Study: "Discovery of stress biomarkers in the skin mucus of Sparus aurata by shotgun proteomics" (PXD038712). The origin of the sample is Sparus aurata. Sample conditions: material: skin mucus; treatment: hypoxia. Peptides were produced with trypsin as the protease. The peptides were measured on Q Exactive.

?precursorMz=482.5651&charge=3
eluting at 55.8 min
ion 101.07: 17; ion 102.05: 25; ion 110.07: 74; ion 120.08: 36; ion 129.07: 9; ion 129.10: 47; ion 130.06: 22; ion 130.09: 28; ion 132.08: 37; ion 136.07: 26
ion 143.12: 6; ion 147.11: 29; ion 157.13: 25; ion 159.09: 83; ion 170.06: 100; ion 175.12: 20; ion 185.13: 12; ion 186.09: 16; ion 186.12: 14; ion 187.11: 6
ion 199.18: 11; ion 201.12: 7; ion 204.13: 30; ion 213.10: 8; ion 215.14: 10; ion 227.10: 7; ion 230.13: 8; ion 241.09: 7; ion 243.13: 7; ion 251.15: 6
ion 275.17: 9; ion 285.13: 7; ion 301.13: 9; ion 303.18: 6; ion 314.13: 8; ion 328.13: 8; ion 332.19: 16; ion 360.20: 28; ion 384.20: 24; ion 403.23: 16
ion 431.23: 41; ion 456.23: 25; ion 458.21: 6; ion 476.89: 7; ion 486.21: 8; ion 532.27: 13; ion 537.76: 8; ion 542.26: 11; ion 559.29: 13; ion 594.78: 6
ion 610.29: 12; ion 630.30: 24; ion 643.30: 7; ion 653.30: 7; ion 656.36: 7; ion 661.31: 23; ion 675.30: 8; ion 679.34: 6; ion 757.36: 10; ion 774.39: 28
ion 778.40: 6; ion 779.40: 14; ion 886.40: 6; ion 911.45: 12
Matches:
* WANYHLEEAGAGK [0.99]
Modified residues: none
Formula: C65H92N18O20
Backbone bonds with an ion: 12 of 12
Measured neutral mass: 1444.673 Da
Order not fixed by the main ion series: none
Explained peaks: 159.09 is imm W, 110.07 is imm H, 129.10 is y1-H2O, 204.13 is y2, 147.11 is y1, 774.39 is y8, 130.09 is y1-NH3, 136.07 is imm Y, 456.23 is y9²⁺, 102.05 is imm E, 630.30 is y12²⁺, 661.31 is y7, 101.07 is int(AG-CO), 403.23 is y5, 186.09 is int(AN), 332.19 is y4, 186.12 is y2-H2O, 532.27 is y6, 911.45 is y9, 215.14 is int(LE-CO), 757.36 is y8-NH3, 275.17 is y3, 129.07 is int(AG), 301.13 is int(YH), 328.13 is b5-NH3²⁺, 537.76 is y10²⁺, 486.21 is int(ANYH), 230.13 is a2, 243.13 is int(LE), 643.30 is y7-H2O, 476.89 is prec-NH3³⁺, 251.15 is int(HL), 594.78 is y11²⁺, 187.11 is y2-NH3